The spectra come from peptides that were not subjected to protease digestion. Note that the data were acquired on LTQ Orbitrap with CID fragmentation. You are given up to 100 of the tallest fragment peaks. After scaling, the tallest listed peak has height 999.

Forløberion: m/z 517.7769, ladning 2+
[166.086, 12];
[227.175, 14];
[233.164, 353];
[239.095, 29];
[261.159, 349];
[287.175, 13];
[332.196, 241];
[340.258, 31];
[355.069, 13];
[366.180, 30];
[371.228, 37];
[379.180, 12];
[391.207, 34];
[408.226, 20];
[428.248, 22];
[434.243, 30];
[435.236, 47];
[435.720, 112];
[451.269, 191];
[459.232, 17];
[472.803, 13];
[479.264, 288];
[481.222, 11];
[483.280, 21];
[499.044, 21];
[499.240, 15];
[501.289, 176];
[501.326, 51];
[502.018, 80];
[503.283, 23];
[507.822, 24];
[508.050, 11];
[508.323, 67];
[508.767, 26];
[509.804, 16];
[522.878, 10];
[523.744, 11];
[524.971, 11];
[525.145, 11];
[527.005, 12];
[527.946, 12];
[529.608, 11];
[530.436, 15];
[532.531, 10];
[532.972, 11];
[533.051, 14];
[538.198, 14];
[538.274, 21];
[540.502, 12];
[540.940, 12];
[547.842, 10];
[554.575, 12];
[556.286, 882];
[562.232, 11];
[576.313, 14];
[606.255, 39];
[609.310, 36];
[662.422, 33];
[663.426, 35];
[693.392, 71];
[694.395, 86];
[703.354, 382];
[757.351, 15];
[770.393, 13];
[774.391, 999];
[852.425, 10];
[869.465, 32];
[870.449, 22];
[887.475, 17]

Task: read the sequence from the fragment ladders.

Given a precursor m/z of 517.7769 and a charge of 2+, the neutral mass equals 1033.539 Da.

With water plus a proton (19.018) as the starting point, the y ladder from the C-terminus reads:
y1 166.086: +147.068 = F
y 459.232: +293.146 = a gap, perhaps H + R
y 556.286: +97.054 = P
y 703.354: +147.068 = F
y 774.391: +71.037 = A
y 887.475: +113.084 = L/I
Intact peptide (MH+) less the final y ion: 147.07 = F

b fragments, read from the N-terminus, starting with one proton (1.007):
b2 261.159: +260.152 = a gap, perhaps F + L/I
b3 332.196: +71.037 = A
b4 479.264: +147.068 = F
b5 576.313: +97.049 = P
b7 770.393: +194.080 = a gap, perhaps G + H
b8 869.465: +99.072 = V
Interval from the last b ion to the full peptide (MH+ less H2O): 147.07 = F

Putting the steps together: FLAFP{194.080}VF. This is not a full sequence. L is written for L/I.

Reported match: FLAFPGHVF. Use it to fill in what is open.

194.080: GH, 194.080 by calculation
Calculated mass 1033.539 Da; observed 1033.539 Da.

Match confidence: high, 99%
Identified fragments: 166.09: y1 | 459.23: y4 | 556.29: y5 | 703.35: y6 | 774.39: y7 | 887.48: y8 | 261.16: b2 | 332.20: b3 | 479.26: b4 | 576.31: b5 | 770.39: b7 | 869.47: b8 | 435.24: b8^2+ | 233.16: a2 | 451.27: a4 | 508.77: parent-H2O^2+ | 391.21: PGHV internal